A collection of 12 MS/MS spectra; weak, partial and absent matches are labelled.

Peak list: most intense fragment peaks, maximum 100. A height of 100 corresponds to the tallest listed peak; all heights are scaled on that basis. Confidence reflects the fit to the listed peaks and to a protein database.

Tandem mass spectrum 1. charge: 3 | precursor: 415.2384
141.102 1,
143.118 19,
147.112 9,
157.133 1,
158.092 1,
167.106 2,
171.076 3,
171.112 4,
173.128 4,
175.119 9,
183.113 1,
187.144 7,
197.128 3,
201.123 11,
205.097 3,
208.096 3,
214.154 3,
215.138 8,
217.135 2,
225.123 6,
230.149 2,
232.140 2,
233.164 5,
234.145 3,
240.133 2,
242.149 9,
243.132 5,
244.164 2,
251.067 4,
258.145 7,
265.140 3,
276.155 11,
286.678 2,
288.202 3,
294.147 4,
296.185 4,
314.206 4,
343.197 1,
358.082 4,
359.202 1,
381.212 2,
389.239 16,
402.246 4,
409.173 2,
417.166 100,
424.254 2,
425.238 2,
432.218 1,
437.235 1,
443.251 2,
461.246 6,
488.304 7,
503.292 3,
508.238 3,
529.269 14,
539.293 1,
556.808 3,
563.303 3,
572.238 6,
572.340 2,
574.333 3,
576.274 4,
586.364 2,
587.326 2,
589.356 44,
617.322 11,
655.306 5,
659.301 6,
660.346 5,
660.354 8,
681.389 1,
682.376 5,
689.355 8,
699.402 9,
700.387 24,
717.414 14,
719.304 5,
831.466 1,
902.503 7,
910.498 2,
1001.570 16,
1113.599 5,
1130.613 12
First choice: IEVAK[Methyl]LDGTQR, fairly high, 90%
Ions assigned:
m/z 158.092: y1-NH3
m/z 175.119: y1
m/z 215.138: a2
m/z 225.123: b2-H2O
m/z 243.132: b2
m/z 314.206: a3
m/z 461.246: y4
m/z 556.808: y10-H2O++
m/z 576.274: y5
m/z 689.355: y6
m/z 831.466: y7
m/z 902.503: y8
m/z 1001.570: y9
m/z 1130.613: y10

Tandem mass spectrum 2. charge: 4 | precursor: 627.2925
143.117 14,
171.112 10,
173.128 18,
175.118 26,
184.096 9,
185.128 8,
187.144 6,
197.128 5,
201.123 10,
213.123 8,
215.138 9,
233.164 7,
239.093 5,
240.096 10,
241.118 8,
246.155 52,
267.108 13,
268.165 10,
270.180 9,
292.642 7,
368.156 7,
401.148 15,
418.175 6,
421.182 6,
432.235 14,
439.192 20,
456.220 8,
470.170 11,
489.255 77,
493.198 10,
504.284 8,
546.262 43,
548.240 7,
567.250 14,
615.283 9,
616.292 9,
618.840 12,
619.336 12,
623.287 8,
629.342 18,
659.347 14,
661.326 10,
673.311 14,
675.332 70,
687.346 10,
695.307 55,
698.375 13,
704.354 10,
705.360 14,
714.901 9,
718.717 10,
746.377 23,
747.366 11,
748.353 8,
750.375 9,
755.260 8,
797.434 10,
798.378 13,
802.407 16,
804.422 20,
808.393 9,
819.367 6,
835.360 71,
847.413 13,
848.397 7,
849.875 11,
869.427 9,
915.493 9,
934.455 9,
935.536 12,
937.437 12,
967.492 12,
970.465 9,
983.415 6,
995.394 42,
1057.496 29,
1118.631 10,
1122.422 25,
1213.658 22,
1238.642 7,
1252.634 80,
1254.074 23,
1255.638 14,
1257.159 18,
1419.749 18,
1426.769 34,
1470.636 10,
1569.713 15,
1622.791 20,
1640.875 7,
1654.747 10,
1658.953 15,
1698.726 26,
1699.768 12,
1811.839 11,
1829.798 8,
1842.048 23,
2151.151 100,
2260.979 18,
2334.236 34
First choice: HETAQQLEVLEQQSTSLGQDAR with a calcium ion in place of two protons (+37.947 Da) (unlocalised), fairly high, 90%
Ions assigned:
m/z 175.118: y1
m/z 246.155: y2
m/z 267.108: b2
m/z 368.156: b3
m/z 421.182: b4-H2O
m/z 439.192: b4
m/z 546.262: y5
m/z 567.250: b5
m/z 659.347: y6
m/z 695.307: b6
m/z 746.377: y7
m/z 808.393: b7
m/z 849.875: y15++
m/z 934.455: y9
m/z 937.437: b8
m/z 1470.636: y13
m/z 1569.713: y14
m/z 1811.839: y16
m/z 1829.798: b16-H2O
m/z 2260.979: b20

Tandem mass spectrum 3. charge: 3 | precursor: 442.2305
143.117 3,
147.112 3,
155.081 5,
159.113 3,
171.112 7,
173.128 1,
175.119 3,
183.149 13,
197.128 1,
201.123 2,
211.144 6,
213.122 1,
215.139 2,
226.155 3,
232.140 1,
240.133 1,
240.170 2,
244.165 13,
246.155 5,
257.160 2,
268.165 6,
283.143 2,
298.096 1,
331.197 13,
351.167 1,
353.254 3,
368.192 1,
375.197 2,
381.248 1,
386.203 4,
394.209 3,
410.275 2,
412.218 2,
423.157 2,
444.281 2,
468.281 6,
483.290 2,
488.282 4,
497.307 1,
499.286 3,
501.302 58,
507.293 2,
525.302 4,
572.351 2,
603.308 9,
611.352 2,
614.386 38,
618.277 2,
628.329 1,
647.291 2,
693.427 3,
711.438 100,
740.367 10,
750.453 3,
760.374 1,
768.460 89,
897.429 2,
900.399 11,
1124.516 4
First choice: VQSLHLWNN[Deamidated]GR, very low, 30% / VQSLHLWN[Deamidated]NGR, very low, 5%
The doubt is over which residue is modified.
Ions assigned for the leading candidate:
m/z 175.119: y1
m/z 232.140: y2
m/z 647.291: y5
m/z 760.374: y6
m/z 897.429: y7

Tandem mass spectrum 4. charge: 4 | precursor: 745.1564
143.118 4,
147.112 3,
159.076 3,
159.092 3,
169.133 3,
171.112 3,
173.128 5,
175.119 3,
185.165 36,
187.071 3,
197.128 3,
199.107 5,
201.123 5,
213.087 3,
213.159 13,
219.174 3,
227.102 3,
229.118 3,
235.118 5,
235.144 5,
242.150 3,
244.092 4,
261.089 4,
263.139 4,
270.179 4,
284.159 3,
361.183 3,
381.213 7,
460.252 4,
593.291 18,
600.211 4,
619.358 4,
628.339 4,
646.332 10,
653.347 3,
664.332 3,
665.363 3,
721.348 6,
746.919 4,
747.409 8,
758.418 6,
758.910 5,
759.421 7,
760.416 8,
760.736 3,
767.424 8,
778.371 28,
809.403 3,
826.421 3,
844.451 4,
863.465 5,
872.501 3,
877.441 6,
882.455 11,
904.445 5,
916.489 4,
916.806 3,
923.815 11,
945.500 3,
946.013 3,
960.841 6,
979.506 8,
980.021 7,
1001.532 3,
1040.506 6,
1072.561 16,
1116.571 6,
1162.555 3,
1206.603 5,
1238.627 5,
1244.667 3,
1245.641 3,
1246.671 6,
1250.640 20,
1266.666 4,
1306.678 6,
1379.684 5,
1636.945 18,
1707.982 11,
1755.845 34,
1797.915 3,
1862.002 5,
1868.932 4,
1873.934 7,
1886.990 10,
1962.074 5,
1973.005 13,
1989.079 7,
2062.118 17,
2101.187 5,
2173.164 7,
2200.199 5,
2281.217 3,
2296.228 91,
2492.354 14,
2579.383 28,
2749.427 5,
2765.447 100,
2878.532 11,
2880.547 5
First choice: VLGESPVPHTVLNLK[Methyl]EPLYVGGAPDFSK, medium, 80%
Ions assigned:
m/z 143.118: int. LG-CO
m/z 147.112: y1
m/z 159.076: int. GE-CO
m/z 169.133: int. PV-CO
m/z 171.112: int. LG
m/z 173.128: int. TV-CO
m/z 185.165: a2
m/z 187.071: int. GE
m/z 197.128: int. PV
m/z 199.107: int. EP-CO
m/z 201.123: int. TV
m/z 213.087: int. PD
m/z 213.159: b2
m/z 227.102: int. EP
m/z 235.118: int. PH
m/z 235.144: int. YV-CO
m/z 263.139: int. YV
m/z 270.179: b3
m/z 284.159: int. SPV
m/z 361.183: y7++
m/z 381.213: y3
m/z 593.291: y5
m/z 664.332: y6
m/z 721.348: y7
m/z 778.371: y8
m/z 877.441: y9
m/z 916.489: b9
m/z 1040.506: y10
m/z 1246.671: y23++
m/z 1250.640: y12
m/z 1379.684: y13
m/z 1862.002: y17
m/z 2062.118: y19
m/z 2296.228: y21
m/z 2492.354: y23
m/z 2579.383: y24
m/z 2765.447: y26
m/z 2878.532: y27

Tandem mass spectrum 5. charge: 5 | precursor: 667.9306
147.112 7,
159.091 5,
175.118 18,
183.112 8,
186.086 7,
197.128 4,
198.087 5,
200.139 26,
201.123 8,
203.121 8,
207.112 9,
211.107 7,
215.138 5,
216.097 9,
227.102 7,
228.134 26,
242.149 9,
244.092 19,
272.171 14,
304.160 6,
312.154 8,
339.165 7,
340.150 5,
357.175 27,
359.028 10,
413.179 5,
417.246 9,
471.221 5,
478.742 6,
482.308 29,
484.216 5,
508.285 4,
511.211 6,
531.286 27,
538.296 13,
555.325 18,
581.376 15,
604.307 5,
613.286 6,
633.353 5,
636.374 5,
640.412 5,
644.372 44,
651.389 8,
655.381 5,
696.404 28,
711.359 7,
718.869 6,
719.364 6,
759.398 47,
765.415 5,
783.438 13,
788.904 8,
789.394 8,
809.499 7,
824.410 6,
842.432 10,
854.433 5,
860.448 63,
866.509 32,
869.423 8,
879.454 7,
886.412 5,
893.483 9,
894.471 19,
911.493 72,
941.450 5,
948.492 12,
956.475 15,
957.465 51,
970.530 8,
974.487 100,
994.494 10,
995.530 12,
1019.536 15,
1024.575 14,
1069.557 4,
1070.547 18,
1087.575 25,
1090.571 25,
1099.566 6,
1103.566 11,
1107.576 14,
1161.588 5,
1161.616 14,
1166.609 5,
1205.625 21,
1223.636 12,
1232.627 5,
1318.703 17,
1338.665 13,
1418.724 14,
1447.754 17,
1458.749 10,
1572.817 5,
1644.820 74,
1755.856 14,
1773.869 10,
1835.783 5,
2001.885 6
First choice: GAIDAK[Methyl]VHSPSGALEEC[Carbamidomethyl]YVTEIDQDKYAVR, very low, 35%
Ions assigned:
m/z 175.118: y1
m/z 242.149: b3
m/z 339.165: b4-H2O
m/z 357.175: b4
m/z 508.285: y4
m/z 636.374: y5
m/z 718.869: y12++
m/z 719.364: y12++ M+1
m/z 788.904: b16++
m/z 893.483: b9
m/z 941.450: b18-H2O++
m/z 994.494: y8
m/z 1107.576: y9
m/z 1205.625: b13
m/z 1318.703: b14
m/z 1418.724: y12-H2O
m/z 1447.754: b15

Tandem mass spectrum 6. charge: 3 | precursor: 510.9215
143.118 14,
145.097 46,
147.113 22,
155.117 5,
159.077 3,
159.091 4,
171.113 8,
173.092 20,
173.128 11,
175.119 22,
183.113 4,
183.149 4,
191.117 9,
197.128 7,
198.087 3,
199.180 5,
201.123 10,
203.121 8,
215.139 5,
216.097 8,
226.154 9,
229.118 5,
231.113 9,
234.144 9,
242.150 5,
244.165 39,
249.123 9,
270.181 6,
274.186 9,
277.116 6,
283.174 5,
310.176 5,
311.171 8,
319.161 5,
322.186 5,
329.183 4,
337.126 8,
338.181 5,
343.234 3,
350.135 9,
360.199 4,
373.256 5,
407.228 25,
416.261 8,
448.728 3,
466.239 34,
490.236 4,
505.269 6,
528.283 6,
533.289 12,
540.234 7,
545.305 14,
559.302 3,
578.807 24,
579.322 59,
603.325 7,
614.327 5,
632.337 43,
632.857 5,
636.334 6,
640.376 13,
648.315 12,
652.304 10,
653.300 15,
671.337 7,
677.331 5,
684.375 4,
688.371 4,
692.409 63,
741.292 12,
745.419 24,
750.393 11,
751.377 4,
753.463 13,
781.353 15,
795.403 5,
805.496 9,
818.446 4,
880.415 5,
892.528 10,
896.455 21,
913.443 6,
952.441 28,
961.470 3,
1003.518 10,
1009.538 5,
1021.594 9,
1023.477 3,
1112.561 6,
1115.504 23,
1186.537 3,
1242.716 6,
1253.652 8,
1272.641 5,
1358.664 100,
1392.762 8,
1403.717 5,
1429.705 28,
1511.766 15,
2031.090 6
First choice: TASDFITK[Methyl]MDYPK, fairly high, 90%
Ions assigned:
m/z 145.097: a2
m/z 147.113: y1
m/z 173.092: b2
m/z 226.154: y2-H2O
m/z 244.165: y2
m/z 350.135: int. SDF
m/z 407.228: y3
m/z 448.728: y7++
m/z 490.236: int. TK[Methyl]MD
m/z 505.269: y8++
m/z 578.807: y9++
m/z 653.300: y5
m/z 795.403: y6
m/z 896.455: y7
m/z 1009.538: y8
m/z 1358.664: y11
m/z 1429.705: y12

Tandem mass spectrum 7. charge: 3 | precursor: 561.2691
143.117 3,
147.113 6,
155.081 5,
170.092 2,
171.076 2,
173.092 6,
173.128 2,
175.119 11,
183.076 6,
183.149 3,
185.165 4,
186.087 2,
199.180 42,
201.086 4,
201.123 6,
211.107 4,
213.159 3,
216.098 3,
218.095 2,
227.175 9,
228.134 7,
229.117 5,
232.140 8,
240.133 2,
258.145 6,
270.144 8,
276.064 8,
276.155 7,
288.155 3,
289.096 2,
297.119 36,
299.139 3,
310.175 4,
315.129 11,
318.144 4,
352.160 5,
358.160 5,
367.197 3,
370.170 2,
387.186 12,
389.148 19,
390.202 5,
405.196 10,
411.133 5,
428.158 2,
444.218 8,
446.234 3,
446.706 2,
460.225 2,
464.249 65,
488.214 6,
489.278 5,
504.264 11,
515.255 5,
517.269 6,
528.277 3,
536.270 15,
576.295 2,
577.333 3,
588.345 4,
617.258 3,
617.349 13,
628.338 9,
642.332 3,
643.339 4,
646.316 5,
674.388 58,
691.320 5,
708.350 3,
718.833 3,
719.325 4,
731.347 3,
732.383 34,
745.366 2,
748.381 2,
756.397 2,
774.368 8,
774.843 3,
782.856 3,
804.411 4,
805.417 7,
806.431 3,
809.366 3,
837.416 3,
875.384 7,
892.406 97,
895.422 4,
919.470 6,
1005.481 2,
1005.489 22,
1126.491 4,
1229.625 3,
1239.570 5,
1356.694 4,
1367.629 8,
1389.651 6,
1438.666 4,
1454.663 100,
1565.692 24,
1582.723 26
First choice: unknown

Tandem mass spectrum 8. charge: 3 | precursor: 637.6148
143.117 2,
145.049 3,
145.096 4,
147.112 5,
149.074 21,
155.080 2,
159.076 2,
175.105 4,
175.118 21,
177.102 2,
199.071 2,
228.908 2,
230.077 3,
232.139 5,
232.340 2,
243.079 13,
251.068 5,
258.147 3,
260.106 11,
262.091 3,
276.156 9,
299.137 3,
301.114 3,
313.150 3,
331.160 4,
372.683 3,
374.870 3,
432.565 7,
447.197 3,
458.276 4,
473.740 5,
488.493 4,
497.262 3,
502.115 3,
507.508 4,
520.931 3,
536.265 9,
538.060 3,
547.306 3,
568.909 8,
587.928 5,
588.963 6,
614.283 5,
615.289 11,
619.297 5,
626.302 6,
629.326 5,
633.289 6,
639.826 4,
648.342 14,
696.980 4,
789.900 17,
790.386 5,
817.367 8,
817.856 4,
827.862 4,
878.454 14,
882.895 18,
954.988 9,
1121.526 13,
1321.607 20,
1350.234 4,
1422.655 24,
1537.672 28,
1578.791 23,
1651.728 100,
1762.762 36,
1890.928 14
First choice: MQNDTAENETTEK[Methyl]EEK, medium, 70% / MQNDTAENETTEKE[Methyl]EK, very low, 15%
The doubt is over which residue is modified.
Ions assigned for the leading candidate:
m/z 147.112: y1
m/z 230.077: int. ND
m/z 243.079: b2-NH3
m/z 258.147: y2-H2O
m/z 260.106: b2
m/z 276.156: y2
m/z 547.306: y4
m/z 817.367: y14-H2O++
m/z 817.856: y14-NH3++
m/z 1121.526: y9
m/z 1321.607: y11
m/z 1422.655: y12
m/z 1537.672: y13
m/z 1651.728: y14
m/z 1762.762: y15-NH3

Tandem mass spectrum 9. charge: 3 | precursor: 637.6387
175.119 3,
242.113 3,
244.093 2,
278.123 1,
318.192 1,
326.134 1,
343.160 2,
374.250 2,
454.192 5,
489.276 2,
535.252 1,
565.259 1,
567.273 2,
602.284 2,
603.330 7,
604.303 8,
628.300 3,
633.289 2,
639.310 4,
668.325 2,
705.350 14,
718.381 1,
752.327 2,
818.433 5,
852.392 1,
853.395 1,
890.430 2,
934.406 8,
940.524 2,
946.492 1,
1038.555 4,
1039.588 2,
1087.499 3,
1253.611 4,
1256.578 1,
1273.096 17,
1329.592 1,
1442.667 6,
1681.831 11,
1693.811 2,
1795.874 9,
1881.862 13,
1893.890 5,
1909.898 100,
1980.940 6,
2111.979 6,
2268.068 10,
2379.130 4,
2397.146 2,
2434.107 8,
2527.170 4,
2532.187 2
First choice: DNPK[Methyl]IETSYMDGTNRR, very low, 25% / D[Methyl]NPKIETSYMDGTNRR, very low, 10%
The doubt is over which residue is modified.
Ions assigned for the leading candidate:
m/z 175.119: y1
m/z 603.330: y5
m/z 1329.592: y11
m/z 1442.667: y12
m/z 1681.831: y14
m/z 1795.874: y15

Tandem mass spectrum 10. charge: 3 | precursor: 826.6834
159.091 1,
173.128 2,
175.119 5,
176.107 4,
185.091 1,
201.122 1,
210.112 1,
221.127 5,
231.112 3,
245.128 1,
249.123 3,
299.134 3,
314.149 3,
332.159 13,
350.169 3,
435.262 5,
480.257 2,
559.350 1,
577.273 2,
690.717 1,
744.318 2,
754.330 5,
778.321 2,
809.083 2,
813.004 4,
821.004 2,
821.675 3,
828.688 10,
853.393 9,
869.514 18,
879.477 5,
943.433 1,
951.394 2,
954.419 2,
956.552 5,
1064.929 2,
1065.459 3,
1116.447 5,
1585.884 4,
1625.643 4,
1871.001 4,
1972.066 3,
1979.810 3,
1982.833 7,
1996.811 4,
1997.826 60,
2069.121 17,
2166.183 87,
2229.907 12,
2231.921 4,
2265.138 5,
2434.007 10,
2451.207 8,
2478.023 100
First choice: FTTMPFLFC[Carbamidomethyl]NVNDVC[Carbamidomethyl]NFASR with a calcium ion in place of two protons (+37.947 Da) (unlocalised), low, 40%
Ions assigned:
m/z 175.119: y1
m/z 221.127: a2
m/z 231.112: b2-H2O
m/z 245.128: y2-NH3
m/z 249.123: b2
m/z 332.159: b3-H2O
m/z 350.169: b3
m/z 480.257: y4
m/z 577.273: y5-NH3
m/z 754.330: y6
m/z 821.004: precursor-NH3+++
m/z 853.393: y7
m/z 1064.929: y17++
m/z 1625.643: b13
m/z 1979.810: y16-H2O
m/z 1997.826: y16
m/z 2229.907: y18
m/z 2478.023: precursor

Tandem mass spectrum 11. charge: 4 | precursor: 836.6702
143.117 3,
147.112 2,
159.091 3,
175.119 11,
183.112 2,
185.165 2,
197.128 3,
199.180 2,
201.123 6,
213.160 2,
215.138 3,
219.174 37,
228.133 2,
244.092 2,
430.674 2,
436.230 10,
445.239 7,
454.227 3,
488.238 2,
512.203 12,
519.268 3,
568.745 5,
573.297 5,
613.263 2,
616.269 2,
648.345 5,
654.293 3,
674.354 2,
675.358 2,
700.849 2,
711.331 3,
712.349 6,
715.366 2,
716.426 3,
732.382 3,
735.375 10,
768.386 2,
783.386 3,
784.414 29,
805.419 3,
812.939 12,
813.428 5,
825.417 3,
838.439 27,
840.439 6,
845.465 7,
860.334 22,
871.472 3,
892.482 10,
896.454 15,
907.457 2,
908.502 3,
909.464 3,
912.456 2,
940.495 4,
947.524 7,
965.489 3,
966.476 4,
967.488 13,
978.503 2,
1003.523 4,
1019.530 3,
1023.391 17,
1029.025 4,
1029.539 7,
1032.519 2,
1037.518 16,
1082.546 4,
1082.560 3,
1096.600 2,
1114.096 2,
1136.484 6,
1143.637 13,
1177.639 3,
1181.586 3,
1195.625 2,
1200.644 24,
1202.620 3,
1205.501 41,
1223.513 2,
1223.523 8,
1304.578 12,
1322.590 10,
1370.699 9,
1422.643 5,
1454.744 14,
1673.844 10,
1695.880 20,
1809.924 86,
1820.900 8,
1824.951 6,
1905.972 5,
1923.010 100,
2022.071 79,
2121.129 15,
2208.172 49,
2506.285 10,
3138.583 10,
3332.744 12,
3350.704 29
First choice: RMPC[Carbamidomethyl]AEDYLSVVLNQLC[Carbamidomethyl]VLHEK[Methyl]TPVSDR, medium, 70% / RMPC[Carbamidomethyl]AEDYLSVVLNQLC[Carbamidomethyl]VLHE[Methyl]KTPVSDR, very low, 15%
The doubt is over which residue is modified.
Ions assigned for the leading candidate:
m/z 175.119: y1
m/z 183.112: int. LS-H2O
m/z 185.165: int. VL-CO
m/z 197.128: int. PV
m/z 201.123: int. LS
m/z 213.160: int. VL
m/z 228.133: int. LN
m/z 430.674: b7++
m/z 512.203: b8++
m/z 568.745: b9++
m/z 573.297: y5
m/z 616.269: b5
m/z 674.354: y6
m/z 711.331: b12++
m/z 784.414: y13++
m/z 860.334: b7
m/z 896.454: y15-H2O++
m/z 1023.391: b8
m/z 1082.560: y9
m/z 1136.484: b9
m/z 1177.639: y10-H2O
m/z 1195.625: y10
m/z 1205.501: b10-H2O
m/z 1223.523: b10
m/z 1304.578: b11-H2O
m/z 1322.590: b11
m/z 1454.744: y12
m/z 1695.880: y14
m/z 1809.924: y15
m/z 1905.972: y16-NH3
m/z 1923.010: y16
m/z 2022.071: y17
m/z 2121.129: y18
m/z 2208.172: y19

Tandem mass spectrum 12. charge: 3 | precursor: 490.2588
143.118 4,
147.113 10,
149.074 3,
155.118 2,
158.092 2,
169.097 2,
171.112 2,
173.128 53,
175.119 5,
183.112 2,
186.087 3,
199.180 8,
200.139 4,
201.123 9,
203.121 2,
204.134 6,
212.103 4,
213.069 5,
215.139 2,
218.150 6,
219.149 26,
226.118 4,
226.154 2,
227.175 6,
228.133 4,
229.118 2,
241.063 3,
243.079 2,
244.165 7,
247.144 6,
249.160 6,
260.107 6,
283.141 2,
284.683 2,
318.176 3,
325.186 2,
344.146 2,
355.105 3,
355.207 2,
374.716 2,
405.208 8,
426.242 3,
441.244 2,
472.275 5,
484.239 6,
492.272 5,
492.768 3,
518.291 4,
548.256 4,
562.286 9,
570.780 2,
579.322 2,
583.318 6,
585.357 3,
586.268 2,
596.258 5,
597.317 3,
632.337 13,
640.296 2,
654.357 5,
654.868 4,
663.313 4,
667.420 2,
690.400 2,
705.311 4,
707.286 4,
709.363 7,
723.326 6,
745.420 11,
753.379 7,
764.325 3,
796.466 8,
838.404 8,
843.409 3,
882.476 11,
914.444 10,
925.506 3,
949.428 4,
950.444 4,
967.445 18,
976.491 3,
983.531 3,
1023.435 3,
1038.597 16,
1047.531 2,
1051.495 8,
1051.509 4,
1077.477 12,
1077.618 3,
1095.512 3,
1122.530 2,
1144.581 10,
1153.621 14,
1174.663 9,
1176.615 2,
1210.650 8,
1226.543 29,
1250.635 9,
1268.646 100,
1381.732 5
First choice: SIDDLEEK[Methyl]VAHAK, fairly high, 85%
Ions assigned:
m/z 147.113: y1
m/z 173.128: a2
m/z 183.112: b2-H2O
m/z 200.139: y2-H2O
m/z 201.123: b2
m/z 218.150: y2
m/z 344.146: int. IDD
m/z 355.207: y3
m/z 426.242: y4
m/z 667.420: y6
m/z 796.466: y7
m/z 925.506: y8
m/z 1038.597: y9
m/z 1153.621: y10
m/z 1250.635: y11-H2O
m/z 1268.646: y11
m/z 1381.732: y12

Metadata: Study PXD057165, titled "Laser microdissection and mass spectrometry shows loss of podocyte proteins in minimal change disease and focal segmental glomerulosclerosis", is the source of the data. Sample species: Homo sapiens. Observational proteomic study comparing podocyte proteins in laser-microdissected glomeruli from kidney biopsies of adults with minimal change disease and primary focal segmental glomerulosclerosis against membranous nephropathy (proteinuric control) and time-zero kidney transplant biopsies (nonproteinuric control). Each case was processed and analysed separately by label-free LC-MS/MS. FFPE kidney sections on PEN slides, deparaffinized; glomeruli laser-microdissected; proteins extracted by heating at 98°C in Tris/zwittergent, reduced with TCEP, alkylated with iodoacetamide, digested with trypsin/LysC; label-free LC-MS/MS on Q Exactive. Proteolytic enzyme: trypsin. Note that the instrument was Q Exactive.